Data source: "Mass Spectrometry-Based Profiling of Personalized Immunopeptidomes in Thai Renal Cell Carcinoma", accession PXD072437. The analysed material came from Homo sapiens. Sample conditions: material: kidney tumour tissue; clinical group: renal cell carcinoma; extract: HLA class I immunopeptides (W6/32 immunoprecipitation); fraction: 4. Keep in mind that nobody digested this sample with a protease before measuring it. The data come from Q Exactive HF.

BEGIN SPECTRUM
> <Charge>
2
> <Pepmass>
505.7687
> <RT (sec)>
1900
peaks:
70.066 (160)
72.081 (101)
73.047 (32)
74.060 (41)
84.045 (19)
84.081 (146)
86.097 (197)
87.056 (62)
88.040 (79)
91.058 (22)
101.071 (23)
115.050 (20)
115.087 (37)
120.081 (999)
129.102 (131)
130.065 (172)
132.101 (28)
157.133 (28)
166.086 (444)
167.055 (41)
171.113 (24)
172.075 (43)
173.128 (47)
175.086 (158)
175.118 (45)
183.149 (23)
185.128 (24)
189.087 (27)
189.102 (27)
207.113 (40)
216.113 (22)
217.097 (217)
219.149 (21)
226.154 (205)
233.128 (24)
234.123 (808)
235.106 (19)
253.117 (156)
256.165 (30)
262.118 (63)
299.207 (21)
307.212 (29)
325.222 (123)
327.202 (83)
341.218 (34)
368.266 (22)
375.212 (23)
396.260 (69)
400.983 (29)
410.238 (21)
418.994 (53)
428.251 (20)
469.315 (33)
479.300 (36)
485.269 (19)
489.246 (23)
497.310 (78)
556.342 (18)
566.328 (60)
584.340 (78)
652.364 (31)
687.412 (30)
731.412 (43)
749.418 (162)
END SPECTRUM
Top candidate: NFPKVATSF
P(correct): 95%
Alternatives: none
Modified residues: none; Share of listed intensity explained: 65%; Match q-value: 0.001; Protein: Pogo transposable element with ZNF domain (POGZ, Q7Z3K3); Location: 486-494; Measured neutral mass: 1009.523 Da; Residues the ladder does not order: N1-F2, K4-T7
Peak annotations: [(70.07, "imm(P)"), (72.08, "imm(V)"), (74.06, "imm(T)"), (84.08, "imm(K-NH3)"), (87.06, "a1"), (120.08, "imm(F)"), (166.09, "y1"), (171.11, "VA internal"), (189.09, "TS internal"), (226.15, "PK internal"), (234.12, "a2"), (235.11, "y2-H2O"), (253.12, "y2"), (262.12, "b2"), (299.21, "KVA internal"), (325.22, "PKV internal"), (375.21, "y7(2+)"), (396.26, "PKVA internal"), (497.31, "PKVAT internal"), (584.34, "PKVATS internal"), (652.36, "y6"), (731.41, "y7-H2O"), (749.42, "y7")]